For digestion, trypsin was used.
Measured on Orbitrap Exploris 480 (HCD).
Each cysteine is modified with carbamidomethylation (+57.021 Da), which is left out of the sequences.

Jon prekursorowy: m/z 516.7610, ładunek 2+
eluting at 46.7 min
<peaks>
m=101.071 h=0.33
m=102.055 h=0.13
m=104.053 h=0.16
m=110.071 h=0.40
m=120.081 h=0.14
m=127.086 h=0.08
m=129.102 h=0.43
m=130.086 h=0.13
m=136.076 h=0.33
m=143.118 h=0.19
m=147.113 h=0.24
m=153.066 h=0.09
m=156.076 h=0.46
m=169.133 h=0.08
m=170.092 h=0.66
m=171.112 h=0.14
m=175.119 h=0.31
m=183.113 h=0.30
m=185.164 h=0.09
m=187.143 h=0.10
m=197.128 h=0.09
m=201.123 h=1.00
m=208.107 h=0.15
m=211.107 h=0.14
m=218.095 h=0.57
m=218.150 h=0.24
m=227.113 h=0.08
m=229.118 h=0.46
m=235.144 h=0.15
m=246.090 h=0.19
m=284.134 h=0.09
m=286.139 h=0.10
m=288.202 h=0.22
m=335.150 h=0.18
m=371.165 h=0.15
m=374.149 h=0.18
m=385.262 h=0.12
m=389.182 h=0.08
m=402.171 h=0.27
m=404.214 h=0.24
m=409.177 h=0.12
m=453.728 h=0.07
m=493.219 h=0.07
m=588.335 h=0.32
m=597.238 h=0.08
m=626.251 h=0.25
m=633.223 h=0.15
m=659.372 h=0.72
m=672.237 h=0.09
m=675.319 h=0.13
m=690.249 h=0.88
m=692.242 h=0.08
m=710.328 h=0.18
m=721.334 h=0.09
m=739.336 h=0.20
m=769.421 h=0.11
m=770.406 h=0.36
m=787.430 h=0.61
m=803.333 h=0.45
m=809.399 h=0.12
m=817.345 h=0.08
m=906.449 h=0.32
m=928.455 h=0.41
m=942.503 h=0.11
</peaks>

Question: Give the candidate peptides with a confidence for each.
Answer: NMQAALGEAK, high, 99%

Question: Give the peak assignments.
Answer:
- Q immonium, 101.071
- E immonium, 102.055
- M immonium, 104.053
- y1-18, 129.102
- y1-17, 130.086
- y1, 147.113
- y2-17, 201.123
- a2, 218.095
- y2, 218.150
- b2, 246.090
- b3, 374.149
- y4, 404.214
- y6, 588.335
- y7, 659.372
- y8-18, 769.421
- y8-17, 770.406
- y8, 787.430
Apparently also in the isolation window: EVLGDM[Oxidation]SGAH, 2+, precursor 516.22. Ions: y1 156.076, y2 227.113, b2 229.118, y3 284.134, y4 371.165, y7 690.249, y8 803.333